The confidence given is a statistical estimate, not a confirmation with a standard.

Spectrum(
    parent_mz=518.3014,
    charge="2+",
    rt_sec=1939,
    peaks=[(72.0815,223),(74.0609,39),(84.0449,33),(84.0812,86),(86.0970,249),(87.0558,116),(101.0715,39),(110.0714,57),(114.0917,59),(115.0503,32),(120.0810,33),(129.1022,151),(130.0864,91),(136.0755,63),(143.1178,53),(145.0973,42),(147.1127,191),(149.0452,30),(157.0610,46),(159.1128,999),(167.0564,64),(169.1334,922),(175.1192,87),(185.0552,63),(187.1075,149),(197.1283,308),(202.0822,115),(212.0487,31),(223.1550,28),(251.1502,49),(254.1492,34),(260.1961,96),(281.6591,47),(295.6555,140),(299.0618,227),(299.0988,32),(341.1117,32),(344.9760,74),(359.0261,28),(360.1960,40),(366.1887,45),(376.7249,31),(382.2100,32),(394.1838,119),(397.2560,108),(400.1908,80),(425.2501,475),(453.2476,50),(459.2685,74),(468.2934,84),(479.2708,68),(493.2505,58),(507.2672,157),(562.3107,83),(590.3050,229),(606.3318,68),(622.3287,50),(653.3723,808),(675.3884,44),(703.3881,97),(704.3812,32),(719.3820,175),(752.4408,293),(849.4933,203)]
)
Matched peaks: 159.1128 = a2, 169.1334 = internal VP-CO, 653.3723 = y6, 425.2501 = y8^2+, 197.1283 = internal VP, 752.4408 = y7, 86.0970 = imm(L/I), 590.3050 = internal PVGQAH, 72.0815 = imm(V), 849.4933 = y8, 147.1127 = y1, 129.1022 = y1-H2O, 187.1075 = b2, 394.1838 = internal GQAH, 397.2560 = y3, 260.1961 = y2, 130.0864 = y1-NH3, 84.0812 = imm(K-NH3), 468.2934 = y4, 110.0714 = imm(H), 453.2476 = internal PVGQA, 251.1502 = internal HI, 101.0715 = imm(Q), 254.1492 = internal PVG, 84.0449 = imm(Q-NH3), 382.2100 = internal PVGQ, 376.7249 = y7^2+, 223.1550 = internal HI-CO
Candidate sequences:
  SVPVGQAHIK 0.99
Calculated monoisotopic mass: 1034.5873 Da | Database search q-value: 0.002 | Order not fixed by the main ion series: S1-V2, G5-Q6

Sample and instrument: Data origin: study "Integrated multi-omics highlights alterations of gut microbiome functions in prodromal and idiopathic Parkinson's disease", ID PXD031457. Sample conditions: organism: human gut metagenome; material: feces; clinical group: idiopathic REM sleep behaviour disorder. Digested with trypsin. Instrument used: Q Exactive HF.